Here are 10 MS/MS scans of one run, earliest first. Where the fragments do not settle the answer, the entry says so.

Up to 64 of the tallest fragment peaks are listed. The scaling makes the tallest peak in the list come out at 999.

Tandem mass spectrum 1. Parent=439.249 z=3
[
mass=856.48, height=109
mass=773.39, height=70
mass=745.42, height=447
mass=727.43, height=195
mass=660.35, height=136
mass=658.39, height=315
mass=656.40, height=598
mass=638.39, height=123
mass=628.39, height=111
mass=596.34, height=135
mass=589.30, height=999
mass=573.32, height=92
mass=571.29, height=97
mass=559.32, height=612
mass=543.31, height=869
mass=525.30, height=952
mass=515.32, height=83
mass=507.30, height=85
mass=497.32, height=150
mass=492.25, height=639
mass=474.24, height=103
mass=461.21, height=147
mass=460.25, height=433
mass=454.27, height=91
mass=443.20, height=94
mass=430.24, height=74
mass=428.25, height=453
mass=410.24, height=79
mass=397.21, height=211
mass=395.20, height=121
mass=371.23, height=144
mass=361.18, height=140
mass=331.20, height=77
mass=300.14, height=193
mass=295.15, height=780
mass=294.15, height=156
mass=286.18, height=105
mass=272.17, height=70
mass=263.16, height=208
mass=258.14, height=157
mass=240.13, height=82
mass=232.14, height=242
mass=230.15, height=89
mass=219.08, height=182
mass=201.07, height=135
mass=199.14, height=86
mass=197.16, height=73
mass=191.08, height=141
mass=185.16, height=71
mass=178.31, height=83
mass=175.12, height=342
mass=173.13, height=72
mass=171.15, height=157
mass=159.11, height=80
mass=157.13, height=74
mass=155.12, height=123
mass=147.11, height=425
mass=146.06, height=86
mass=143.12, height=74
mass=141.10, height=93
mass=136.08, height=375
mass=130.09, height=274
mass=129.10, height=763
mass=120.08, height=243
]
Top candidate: KEITALAPPTM(ox)K
Chance of being right: 99%
Competing matches: -
Formula: C58H102N14O18S; Calculated mass: 1314.7217 Da; Cleavage: one end was not made by the enzyme
What each peak is: y1 = 147.11 | y2 = 294.15 | y3 = 395.20 | y4 = 492.25 | y5 = 589.30 | y5(2+) = 295.15 | b2 = 258.14 | b3 = 371.23 | b5 = 543.31 | b6 = 656.40 | b7 = 727.43 | y1-18 = 129.10 | y1-17 = 130.09 | y3-64 = 331.20 | y4-64 = 428.25 | y4-18 = 474.24 | y5-18 = 571.29 | y6-64 = 596.34 | b2-18 = 240.13 | b4-18 = 454.27 | b5-18 = 525.30 | b5-18(2+) = 263.16 | b6-18 = 638.39 | a2 = 230.15 | a5 = 515.32 | int(ITA) = 286.18

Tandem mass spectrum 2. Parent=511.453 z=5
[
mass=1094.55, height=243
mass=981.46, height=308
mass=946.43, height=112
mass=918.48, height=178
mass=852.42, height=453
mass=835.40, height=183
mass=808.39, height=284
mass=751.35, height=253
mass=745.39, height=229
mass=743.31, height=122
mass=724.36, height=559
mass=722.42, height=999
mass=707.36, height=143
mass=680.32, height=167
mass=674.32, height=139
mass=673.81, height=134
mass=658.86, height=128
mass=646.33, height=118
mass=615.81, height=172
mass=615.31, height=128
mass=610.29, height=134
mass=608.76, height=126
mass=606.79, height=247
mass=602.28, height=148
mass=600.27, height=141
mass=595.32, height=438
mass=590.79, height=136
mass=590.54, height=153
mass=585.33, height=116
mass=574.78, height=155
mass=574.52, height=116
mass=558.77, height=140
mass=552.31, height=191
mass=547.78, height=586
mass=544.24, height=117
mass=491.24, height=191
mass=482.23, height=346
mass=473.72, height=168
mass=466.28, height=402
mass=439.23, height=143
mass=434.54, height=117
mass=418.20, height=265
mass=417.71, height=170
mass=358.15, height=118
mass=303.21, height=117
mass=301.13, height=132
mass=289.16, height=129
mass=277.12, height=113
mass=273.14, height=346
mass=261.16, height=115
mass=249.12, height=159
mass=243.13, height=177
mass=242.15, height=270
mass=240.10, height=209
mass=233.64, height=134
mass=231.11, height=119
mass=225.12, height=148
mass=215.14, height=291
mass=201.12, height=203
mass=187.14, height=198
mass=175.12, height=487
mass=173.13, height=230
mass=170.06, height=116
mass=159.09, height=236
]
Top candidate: unidentified

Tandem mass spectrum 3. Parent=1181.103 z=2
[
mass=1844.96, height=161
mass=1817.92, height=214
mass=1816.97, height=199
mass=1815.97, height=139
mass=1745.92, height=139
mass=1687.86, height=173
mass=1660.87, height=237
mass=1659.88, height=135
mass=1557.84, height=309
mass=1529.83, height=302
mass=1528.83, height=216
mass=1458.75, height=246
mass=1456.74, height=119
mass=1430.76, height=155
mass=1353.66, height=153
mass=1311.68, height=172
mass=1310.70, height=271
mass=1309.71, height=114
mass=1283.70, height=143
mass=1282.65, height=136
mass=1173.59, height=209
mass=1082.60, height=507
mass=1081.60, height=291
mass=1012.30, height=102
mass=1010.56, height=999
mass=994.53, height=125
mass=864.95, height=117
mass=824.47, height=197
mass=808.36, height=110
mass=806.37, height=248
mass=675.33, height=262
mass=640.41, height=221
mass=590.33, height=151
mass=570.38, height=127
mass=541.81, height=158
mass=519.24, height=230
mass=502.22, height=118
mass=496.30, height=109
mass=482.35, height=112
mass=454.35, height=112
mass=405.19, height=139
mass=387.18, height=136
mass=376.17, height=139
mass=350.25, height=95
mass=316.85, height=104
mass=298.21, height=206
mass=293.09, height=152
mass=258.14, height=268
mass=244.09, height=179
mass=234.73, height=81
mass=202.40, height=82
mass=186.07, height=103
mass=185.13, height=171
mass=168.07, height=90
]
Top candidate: RVIISAPSADAPMFVMGVNED(me)K
Chance of being right: 30%
Competing matches: RVIISAPSADAPMFVMGVNE(me)DK (5%)
These differ only in where the modification sits.
What each peak is under the best match: y3 = 405.19 | y4 = 519.24 | y6 = 675.33 | y7 = 806.37 | b4 = 482.35 | b6 = 640.41 | b10 = 1010.56 | b11 = 1081.60 | b13 = 1309.71 | b14 = 1456.74 | y2-18 = 258.14 | y3-18 = 387.18 | y4-17 = 502.22 | a4 = 454.35 | int(PMF) = 376.17

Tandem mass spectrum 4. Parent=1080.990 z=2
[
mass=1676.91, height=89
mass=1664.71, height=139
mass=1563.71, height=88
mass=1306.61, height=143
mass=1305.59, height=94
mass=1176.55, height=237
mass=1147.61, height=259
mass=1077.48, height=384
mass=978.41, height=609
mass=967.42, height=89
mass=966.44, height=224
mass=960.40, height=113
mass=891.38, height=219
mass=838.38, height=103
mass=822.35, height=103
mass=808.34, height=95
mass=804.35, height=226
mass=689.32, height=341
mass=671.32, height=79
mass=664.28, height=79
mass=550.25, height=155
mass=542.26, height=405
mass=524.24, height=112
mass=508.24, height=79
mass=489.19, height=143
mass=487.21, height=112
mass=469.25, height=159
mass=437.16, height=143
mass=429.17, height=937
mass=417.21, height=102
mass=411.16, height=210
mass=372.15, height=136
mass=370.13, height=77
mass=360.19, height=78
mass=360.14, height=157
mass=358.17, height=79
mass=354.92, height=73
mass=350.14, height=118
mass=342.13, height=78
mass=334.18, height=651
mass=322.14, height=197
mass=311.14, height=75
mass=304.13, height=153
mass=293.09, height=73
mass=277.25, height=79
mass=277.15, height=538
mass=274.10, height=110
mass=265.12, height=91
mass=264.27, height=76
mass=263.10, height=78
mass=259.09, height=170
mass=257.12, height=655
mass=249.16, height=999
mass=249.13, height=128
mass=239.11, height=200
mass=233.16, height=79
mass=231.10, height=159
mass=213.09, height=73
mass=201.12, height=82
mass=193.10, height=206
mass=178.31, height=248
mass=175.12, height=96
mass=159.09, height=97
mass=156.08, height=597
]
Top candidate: YLGYTEEEVVSSDFIGDTH
Chance of being right: 99%
Competing matches: -
Formula: C96H137N21O36; Calculated mass: 2159.9535 Da; Cleavage: one end was not made by the enzyme
What each peak is: y1 = 156.08 | y2 = 257.12 | y3 = 372.15 | y4 = 429.17 | y5 = 542.26 | y6 = 689.32 | y7 = 804.35 | y8 = 891.38 | y9 = 978.41 | y10 = 1077.48 | y11 = 1176.55 | y12 = 1305.59 | y15 = 1664.71 | b2 = 277.15 | b3 = 334.18 | y2-18 = 239.11 | y4-18 = 411.16 | y5-18 = 524.24 | y6-18 = 671.32 | y9-18 = 960.40 | a2 = 249.16 | int(TE-18) = 213.09 | int(TE) = 231.10 | int(EE) = 259.09 | int(DF) = 263.10 | int(YT) = 265.12 | int(GDT) = 274.10 | int(GYT-18) = 304.13 | int(GYT) = 322.14 | int(SSDF) = 437.16

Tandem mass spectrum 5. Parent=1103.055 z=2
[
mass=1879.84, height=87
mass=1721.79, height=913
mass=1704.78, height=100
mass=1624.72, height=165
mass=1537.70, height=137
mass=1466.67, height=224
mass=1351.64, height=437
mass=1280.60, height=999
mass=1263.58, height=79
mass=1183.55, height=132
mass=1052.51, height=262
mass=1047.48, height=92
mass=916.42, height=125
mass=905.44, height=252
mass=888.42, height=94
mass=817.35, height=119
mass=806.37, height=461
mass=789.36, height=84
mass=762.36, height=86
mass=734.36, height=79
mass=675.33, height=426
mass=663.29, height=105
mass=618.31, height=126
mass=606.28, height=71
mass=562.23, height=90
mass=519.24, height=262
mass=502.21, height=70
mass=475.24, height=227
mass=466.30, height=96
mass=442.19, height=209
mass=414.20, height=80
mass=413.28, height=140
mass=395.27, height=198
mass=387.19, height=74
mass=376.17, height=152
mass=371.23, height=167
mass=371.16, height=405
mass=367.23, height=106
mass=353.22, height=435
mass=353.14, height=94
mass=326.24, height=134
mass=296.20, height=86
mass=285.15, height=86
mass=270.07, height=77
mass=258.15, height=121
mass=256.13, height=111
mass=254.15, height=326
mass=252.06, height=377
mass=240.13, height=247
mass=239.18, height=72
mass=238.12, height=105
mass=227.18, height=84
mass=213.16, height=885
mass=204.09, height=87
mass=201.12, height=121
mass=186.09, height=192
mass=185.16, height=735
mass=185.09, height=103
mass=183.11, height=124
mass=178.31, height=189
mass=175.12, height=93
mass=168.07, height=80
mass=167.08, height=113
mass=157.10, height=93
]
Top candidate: VIISAPSADAPMFVMGVNED(me)K
Chance of being right: 75%
Competing matches: VIISAPSADAPMFVMGVNE(me)DK (15%)
These differ only in where the modification sits.
What each peak is under the best match: y4 = 519.24 | y5 = 618.31 | y6 = 675.33 | y7 = 806.37 | y8 = 905.44 | y9 = 1052.51 | y10 = 1183.55 | y11 = 1280.60 | y12 = 1351.64 | y13 = 1466.67 | y14 = 1537.70 | y15 = 1624.72 | y16 = 1721.79 | y18 = 1879.84 | b2 = 213.16 | b3 = 326.24 | b4 = 413.28 | y2-18 = 258.15 | y3-18 = 387.19 | y4-17 = 502.21 | y11-17 = 1263.58 | b4-18 = 395.27 | b5-18 = 466.30 | a2 = 185.16 | int(GV) = 157.10 | int(PS-18) = 167.08 | int(IS-18) = 183.11 | int(PS) = 185.09 | int(IS) = 201.12 | int(II) = 227.18 | int(SAP-18) = 238.12 | int(SAP) = 256.13 | int(PSAD) = 371.16 | int(PMF) = 376.17 | int(PSADA) = 442.19 | int(PMFV) = 475.24 | int(PMFVM) = 606.28

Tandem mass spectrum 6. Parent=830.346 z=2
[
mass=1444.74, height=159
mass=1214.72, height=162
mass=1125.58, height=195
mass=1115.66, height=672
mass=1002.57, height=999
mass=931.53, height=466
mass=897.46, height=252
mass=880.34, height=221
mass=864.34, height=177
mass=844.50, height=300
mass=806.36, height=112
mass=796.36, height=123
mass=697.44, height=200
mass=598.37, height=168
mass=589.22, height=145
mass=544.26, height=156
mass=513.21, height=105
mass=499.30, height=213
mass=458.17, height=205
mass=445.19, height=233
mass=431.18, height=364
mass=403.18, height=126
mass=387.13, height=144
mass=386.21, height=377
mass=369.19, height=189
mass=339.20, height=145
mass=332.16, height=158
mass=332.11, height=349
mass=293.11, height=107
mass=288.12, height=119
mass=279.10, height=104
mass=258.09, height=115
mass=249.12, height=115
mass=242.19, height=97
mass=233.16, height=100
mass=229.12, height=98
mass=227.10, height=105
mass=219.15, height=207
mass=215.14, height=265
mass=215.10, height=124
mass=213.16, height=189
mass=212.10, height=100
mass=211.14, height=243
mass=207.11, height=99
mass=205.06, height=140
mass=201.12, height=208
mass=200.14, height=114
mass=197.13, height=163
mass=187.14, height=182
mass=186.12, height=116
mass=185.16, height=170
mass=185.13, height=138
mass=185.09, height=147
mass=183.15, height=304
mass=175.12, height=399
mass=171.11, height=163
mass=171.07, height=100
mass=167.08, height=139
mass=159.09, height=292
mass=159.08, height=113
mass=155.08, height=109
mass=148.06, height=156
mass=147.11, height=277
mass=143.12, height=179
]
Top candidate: C(cam)PEAMFQPSFLGM(ox)E
Chance of being right: 35%
Competing matches: C(cam)PEAMFQP(ox)SFLGME (25%); C(cam)PEAM(ox)FQPSFLGME (5%)
These differ only in where the modification sits.
What each peak is under the best match: y1 = 148.06 | y7 = 796.36 | b2 = 258.09 | b3 = 387.13 | b4 = 458.17 | b5 = 589.22 | b7 = 864.34 | y3-64 = 288.12

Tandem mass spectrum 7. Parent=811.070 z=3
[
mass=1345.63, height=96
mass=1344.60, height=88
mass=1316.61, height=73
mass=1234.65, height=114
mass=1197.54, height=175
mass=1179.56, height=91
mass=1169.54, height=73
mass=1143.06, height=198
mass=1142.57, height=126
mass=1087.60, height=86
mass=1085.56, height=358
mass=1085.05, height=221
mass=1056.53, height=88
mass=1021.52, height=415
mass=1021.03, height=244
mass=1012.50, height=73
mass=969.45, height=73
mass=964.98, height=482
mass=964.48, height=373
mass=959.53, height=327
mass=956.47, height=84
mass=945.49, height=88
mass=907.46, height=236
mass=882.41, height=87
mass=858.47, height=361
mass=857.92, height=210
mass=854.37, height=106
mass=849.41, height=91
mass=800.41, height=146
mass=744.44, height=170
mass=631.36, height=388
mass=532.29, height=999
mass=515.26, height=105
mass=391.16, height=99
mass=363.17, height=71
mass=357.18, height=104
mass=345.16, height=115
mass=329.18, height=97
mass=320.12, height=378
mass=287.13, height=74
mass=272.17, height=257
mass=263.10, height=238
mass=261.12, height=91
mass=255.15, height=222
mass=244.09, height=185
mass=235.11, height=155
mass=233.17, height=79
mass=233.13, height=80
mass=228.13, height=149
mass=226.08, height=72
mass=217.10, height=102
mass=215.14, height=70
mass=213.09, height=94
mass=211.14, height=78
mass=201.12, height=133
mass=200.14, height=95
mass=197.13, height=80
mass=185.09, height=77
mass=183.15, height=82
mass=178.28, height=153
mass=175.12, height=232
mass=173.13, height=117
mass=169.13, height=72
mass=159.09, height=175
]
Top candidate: FDGALNVDLTEFQTNLVPYPR and a sodium ion in place of a proton (+21.982 Da), position not fixed by the fragments
Chance of being right: 50%
Competing matches: FDGALNVDITEFQTNLVPYPR + a sodium ion in place of a proton (+21.982 Da) (site open) (40%)
Mass alone cannot separate the I and L versions.
What each peak is under the best match: y1 = 175.12 | y2 = 272.17 | y4 = 532.29 | y5 = 631.36 | y6 = 744.44 | y8 = 959.53 | y9 = 1087.60 | y10 = 1234.65 | y14(2+) = 857.92 | y15(2+) = 907.46 | y16(2+) = 964.48 | y17(2+) = 1021.03 | y18(2+) = 1056.53 | y19(2+) = 1085.05 | y20(2+) = 1142.57 | b2 = 263.10 | b3 = 320.12 | b4 = 391.16 | b8 = 854.37 | b11 = 1197.54 | b12 = 1344.60 | y2-17 = 255.15 | y4-17 = 515.26 | y14-17(2+) = 849.41 | y17-17(2+) = 1012.50 | a2 = 235.11 | a4 = 363.17 | a11 = 1169.54 | a12 = 1316.61 | int(VP-28) = 169.13 | int(VP) = 197.13 | int(LN-28) = 200.14 | int(LT) = 215.14 | int(LN) = 228.13 | int(PY-28) = 233.13 | int(DGA) = 244.09 | int(PY) = 261.12 | int(TNL) = 329.18 | int(DGAL) = 357.18 | y16(2+)+i = 964.98 | y17(2+)+i = 1021.52 | y19(2+)+i = 1085.56

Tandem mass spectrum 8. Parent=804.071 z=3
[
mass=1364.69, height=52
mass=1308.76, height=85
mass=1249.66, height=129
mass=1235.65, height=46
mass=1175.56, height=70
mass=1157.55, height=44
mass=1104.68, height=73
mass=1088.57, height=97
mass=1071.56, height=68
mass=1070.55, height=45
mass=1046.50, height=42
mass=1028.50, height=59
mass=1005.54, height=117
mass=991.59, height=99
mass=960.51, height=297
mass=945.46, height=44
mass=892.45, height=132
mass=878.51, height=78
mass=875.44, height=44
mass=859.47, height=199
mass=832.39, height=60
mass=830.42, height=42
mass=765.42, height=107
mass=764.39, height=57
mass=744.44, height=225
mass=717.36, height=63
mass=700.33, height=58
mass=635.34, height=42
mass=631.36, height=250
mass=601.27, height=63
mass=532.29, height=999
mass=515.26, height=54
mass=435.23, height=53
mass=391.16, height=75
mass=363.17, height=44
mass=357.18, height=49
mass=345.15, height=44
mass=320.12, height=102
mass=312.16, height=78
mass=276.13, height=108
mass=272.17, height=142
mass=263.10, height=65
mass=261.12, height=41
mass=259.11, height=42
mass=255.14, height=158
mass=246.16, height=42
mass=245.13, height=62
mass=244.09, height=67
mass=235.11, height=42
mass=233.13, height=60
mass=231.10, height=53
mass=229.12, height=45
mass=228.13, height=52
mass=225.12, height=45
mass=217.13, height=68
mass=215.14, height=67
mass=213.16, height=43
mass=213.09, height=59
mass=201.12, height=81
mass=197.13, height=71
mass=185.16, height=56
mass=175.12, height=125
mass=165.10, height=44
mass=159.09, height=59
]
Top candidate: FDGALNVDLTEFQTN(deam)LVPYPR
Chance of being right: 55%
Competing matches: FDGALNVDITEFQTN(deam)LVPYPR (45%)
Mass alone cannot separate the I and L versions.
What each peak is under the best match: y1 = 175.12 | y2 = 272.17 | y3 = 435.23 | y4 = 532.29 | y5 = 631.36 | y6 = 744.44 | y7 = 859.47 | y8 = 960.51 | y9 = 1088.57 | y10 = 1235.65 | y11 = 1364.69 | b2 = 263.10 | b3 = 320.12 | b4 = 391.16 | b7 = 717.36 | b8 = 832.39 | b9 = 945.46 | b11 = 1175.56 | y2-17 = 255.14 | y4-17 = 515.26 | y9-17 = 1071.56 | b6-17 = 601.27 | b7-17 = 700.33 | b10-18 = 1028.50 | b11-18 = 1157.55 | a2 = 235.11 | a4 = 363.17 | int(LV-28) = 185.16 | int(VP) = 197.13 | int(DL-28) = 201.12 | int(TE-18) = 213.09 | int(LV) = 213.16 | int(LT) = 215.14 | int(LN) = 228.13 | int(DL) = 229.12 | int(TE) = 231.10 | int(PY-28) = 233.13 | int(DGA) = 244.09 | int(PY) = 261.12 | int(FQ) = 276.13 | int(DGAL) = 357.18

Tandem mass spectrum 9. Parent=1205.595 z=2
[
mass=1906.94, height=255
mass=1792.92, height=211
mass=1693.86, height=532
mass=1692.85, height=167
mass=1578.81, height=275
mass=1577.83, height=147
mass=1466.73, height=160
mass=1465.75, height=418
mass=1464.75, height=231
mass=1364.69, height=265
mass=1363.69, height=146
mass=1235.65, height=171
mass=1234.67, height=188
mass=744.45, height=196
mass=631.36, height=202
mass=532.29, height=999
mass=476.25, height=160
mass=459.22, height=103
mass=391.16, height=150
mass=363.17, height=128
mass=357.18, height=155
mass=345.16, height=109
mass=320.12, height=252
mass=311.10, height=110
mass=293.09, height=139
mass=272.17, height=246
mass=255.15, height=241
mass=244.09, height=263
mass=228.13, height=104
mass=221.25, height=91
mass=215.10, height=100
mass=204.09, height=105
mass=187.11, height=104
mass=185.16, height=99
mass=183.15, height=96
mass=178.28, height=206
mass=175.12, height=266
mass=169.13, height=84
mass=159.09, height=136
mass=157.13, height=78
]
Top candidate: FDGALNVDITEFQTN(deam)LVPYPR
Chance of being right: 70%
Competing matches: FDGALNVDLTEFQ(deam)TNLVPYPR (15%); FDGALNVDITEFQ(deam)TNLVPYPR (10%)
What each peak is under the best match: y1 = 175.12 | y2 = 272.17 | y4 = 532.29 | y5 = 631.36 | y6 = 744.45 | y10 = 1235.65 | y11 = 1364.69 | y12 = 1465.75 | y13 = 1578.81 | y14 = 1693.86 | y15 = 1792.92 | y16 = 1906.94 | b3 = 320.12 | b4 = 391.16 | y2-17 = 255.15 | a4 = 363.17 | int(VD-28) = 187.11 | int(VD) = 215.10 | int(LN) = 228.13 | int(DGA) = 244.09 | int(DGAL) = 357.18

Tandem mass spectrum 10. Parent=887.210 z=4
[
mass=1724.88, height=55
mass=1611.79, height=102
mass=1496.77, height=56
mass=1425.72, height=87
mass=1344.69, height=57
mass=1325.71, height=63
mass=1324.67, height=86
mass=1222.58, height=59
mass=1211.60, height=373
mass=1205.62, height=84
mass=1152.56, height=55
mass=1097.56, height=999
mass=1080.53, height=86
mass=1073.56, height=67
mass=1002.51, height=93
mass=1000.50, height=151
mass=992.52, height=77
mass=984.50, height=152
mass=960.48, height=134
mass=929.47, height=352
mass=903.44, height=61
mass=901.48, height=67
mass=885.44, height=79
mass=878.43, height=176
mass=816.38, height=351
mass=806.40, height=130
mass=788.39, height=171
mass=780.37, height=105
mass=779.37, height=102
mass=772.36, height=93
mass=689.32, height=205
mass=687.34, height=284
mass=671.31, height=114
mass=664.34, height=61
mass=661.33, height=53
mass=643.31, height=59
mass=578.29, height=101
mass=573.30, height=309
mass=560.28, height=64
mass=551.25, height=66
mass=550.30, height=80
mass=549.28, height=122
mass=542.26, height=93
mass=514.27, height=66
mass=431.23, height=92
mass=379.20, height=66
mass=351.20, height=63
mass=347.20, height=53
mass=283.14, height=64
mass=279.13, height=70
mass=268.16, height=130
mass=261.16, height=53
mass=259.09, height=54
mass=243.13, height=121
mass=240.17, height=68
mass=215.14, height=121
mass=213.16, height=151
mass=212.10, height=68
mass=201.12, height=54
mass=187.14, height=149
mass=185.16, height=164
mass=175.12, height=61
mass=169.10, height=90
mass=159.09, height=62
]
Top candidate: VLE(me)EGM(ox)VLTIEPGLYFIDATLNPALENPETAR
Chance of being right: 45%
Competing matches: VLEE(me)GM(ox)VLTIEPGLYFIDATLNPALENPETAR (45%)
These differ only in where the modification sits.
What each peak is under the best match: y1 = 175.12 | y3 = 347.20 | y5 = 573.30 | y6 = 687.34 | y7 = 816.38 | y8 = 929.47 | y9 = 1000.50 | y10 = 1097.56 | y10(2+) = 549.28 | y11 = 1211.60 | y12 = 1324.67 | y13 = 1425.72 | y14 = 1496.77 | y15 = 1611.79 | y15(2+) = 806.40 | y16 = 1724.88 | b2 = 213.16 | b6 = 689.32 | b7 = 788.39 | b8 = 901.48 | b9 = 1002.51 | y10-17 = 1080.53 | b6-18 = 671.31 | b9-18 = 984.50 | a2 = 185.16 | int(PA) = 169.10 | int(LT-28) = 187.14 | int(NP) = 212.10 | int(LT) = 215.14 | int(IE) = 243.13 | int(PGL) = 268.16 | int(PGLY) = 431.23 | int(PGLYF) = 578.29

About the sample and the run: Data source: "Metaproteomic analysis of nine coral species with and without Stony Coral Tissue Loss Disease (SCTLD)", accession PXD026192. Metaproteomic survey of the coral holobiont in nine reef-building coral species sampled as apparently healthy colonies or colonies with Stony Coral Tissue Loss Disease (SCTLD), to find molecular traits of disease progression shared across species. The runs here cover six species. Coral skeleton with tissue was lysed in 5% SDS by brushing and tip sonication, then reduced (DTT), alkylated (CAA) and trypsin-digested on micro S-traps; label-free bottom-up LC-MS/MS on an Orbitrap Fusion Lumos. The sample: organism: Meandrina meandrites; material: coral nubbin (tissue with skeleton). Digestion enzyme: trypsin. What were the spectra measured on? Orbitrap Fusion Lumos.